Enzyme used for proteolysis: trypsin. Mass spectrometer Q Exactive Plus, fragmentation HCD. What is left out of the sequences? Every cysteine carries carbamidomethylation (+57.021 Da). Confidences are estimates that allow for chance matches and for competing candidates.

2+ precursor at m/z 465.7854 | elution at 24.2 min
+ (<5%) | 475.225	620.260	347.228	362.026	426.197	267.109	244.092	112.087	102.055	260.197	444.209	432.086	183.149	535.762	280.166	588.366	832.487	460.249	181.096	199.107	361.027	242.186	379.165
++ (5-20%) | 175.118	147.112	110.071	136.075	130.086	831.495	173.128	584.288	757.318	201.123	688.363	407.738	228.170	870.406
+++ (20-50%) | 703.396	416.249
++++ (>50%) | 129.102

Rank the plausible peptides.
VKDQLSIK (99%)

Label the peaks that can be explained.
129.10 = y1-H2O+, 130.09 = y1-NH3+, 147.11 = y1+, 228.17 = b2+, 242.19 = y2-H2O+, 260.20 = y2+, 347.23 = y3+, 407.74 = y7-NH3++, 416.25 = y7++, 444.21 = internal DQLS, 588.37 = y5+, 703.40 = y6+, 831.50 = y7+

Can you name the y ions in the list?
y1, y2, y3, y5, y6 and y7.

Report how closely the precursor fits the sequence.
Calc. m/z 465.7846, error +1.8 ppm.

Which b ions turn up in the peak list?
b2.

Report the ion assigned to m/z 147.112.
For m/z 147.112, the assignment is y1+: the last residue (K), charge 1+.